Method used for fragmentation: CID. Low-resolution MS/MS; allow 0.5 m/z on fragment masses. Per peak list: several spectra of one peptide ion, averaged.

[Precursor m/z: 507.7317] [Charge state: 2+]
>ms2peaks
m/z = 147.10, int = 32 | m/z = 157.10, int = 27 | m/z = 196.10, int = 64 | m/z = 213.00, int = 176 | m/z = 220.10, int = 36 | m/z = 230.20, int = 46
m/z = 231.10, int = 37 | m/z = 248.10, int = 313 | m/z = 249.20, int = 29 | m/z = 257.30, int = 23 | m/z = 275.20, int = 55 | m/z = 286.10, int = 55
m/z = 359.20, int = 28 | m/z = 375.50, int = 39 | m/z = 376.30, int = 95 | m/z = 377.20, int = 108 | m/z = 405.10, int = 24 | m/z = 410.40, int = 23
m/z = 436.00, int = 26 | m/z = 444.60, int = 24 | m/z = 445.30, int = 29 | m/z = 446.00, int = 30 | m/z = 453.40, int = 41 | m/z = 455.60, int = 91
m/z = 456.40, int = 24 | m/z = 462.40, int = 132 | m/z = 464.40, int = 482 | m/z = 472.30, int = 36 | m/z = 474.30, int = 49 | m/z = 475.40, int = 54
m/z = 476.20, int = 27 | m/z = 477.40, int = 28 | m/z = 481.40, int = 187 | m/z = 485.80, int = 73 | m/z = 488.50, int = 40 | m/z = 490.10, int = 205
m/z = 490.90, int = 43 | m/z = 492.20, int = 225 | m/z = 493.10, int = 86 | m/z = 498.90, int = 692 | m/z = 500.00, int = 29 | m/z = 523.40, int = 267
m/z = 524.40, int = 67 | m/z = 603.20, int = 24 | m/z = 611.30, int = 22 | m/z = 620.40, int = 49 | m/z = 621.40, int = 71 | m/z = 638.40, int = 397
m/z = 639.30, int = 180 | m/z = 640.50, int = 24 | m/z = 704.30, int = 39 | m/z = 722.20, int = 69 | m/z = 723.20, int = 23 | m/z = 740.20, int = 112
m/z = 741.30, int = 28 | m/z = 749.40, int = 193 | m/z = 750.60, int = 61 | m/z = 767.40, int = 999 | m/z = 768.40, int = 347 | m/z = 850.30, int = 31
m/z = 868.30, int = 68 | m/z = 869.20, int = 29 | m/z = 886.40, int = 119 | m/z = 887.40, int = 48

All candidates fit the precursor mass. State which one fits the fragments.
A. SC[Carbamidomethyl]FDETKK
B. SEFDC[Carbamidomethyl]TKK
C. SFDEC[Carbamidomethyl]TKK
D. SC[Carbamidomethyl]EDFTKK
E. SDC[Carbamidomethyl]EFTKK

Option D: SC[Carbamidomethyl]EDFTKK. Ion types: b and y; matched: 10 for A, 7 for B, 7 for C, 12 for D and 9 for E.

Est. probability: 99%
What each peak is: 767.40 (y6) | 498.90 (p-H2O^2+) | 464.40 (y7^2+) | 638.40 (y5) | 768.40 (y6 M+1) | 248.10 (b2) | 523.40 (y4) | 492.20 (b4) | 749.40 (y6-H2O) | 639.30 (b5) | 740.20 (b6) | 377.20 (b3) | 376.30 (y3) | 493.10 (b4 M+1) | 621.40 (y5-NH3) | 722.20 (b6-H2O) | 868.30 (b7) | 524.40 (y4 M+1) | 750.60 (y6-H2O M+1) | 275.20 (y2) | 620.40 (y5-H2O) | 230.20 (b2-H2O) | 220.10 (a2) | 147.10 (y1) | 850.30 (b7-H2O) | 869.20 (b7 M+1) | 741.30 (b6 M+1) | 723.20 (b6-H2O M+1) | 257.30 (y2-H2O) | 611.30 (a5)